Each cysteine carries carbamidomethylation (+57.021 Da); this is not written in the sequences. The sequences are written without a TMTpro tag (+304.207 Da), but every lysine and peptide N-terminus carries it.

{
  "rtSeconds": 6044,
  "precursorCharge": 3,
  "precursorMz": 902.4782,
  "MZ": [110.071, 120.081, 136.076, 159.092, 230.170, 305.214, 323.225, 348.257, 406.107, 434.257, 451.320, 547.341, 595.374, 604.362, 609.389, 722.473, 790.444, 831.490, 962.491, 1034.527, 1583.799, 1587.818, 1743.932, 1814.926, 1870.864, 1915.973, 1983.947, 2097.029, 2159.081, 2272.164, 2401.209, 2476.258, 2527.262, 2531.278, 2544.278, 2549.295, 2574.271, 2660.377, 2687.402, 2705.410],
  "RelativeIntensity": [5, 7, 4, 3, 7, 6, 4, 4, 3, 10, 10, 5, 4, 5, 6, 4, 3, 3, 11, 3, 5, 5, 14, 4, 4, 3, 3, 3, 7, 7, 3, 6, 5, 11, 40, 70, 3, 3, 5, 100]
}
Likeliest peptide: no reliable match
Neutral mass: 2704.413 Da

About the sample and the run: Sample source (organism): Rattus norvegicus. Proteolytic enzyme: trypsin. Instrument for these spectra: Q Exactive HF.